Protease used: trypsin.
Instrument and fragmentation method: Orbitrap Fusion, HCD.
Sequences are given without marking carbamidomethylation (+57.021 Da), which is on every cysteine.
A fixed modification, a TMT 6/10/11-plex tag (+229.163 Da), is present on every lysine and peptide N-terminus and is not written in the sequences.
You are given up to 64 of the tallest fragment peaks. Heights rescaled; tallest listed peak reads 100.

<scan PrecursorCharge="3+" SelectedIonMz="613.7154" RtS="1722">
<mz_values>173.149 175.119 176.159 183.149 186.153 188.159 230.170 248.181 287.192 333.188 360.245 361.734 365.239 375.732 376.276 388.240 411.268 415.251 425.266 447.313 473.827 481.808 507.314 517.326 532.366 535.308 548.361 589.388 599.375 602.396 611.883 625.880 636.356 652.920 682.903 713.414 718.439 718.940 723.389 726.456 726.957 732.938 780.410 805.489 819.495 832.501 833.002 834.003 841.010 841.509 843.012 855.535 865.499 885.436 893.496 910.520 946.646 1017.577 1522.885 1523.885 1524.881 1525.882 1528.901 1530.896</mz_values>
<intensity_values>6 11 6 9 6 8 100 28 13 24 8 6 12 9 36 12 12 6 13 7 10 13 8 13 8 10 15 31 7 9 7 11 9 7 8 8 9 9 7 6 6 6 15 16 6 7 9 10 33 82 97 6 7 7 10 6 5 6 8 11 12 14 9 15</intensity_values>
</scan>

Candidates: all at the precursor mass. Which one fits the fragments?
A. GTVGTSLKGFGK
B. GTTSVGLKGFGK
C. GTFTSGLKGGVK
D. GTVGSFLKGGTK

Choose C, GTFTSGLKGGVK. Totals of matched b and y ions: 4 for A, 4 for B, 17 for C and 4 for D.

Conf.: confident
Explained peaks: 230.17 -> whole tag, 287.19 -> b1, 360.25 -> a2, 376.28 -> y1, 388.24 -> b2, 473.83 -> y5^2, 507.31 -> a3, 532.37 -> y3, 535.31 -> b3, 589.39 -> y4, 602.40 -> y8^2, 625.88 -> b8^2, 636.36 -> b4, 652.92 -> y9^2, 682.90 -> b10^2, 723.39 -> b5, 726.46 -> y10^2, 726.96 -> y10^2 13C, 780.41 -> b6, 865.50 -> a7, 893.50 -> b7, 946.65 -> y5